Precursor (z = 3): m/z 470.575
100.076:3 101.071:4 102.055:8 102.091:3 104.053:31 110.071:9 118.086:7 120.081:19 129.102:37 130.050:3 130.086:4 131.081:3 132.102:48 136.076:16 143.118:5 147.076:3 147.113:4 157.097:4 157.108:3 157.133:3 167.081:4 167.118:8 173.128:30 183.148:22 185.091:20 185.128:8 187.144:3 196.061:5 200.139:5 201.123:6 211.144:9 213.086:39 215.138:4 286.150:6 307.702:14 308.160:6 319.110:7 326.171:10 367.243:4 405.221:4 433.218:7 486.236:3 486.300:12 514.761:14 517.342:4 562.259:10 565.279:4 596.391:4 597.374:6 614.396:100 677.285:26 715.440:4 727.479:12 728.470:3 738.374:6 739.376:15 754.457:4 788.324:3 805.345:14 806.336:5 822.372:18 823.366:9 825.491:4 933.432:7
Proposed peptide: REFEDQKLTML (99%)
Modifications: none | Share of listed intensity explained: 28% | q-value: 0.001
Fragment annotation: 132.102 (y1); 286.150 (b2); 433.218 (b3); 562.259 (b4); 677.285 (b5); 805.345 (b6); 933.432 (b7); 788.324 (b6-NH3); 514.761 (b8-H2O++); 565.279 (b9-H2O++); 405.221 (a3); 101.071 (imm(Q)); 102.055 (imm(E)); 104.053 (imm(M)); 120.081 (imm(F))

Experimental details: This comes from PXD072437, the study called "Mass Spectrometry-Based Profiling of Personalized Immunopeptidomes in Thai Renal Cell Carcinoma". The specimen is from Homo sapiens. Experimental condition: material: kidney tumour tissue; clinical group: renal cell carcinoma; extract: HLA class I immunopeptides (W6/32 immunoprecipitation); fraction: 4. No enzymatic digestion preceded the measurement of these peptides. The mass spectrometer was Q Exactive HF.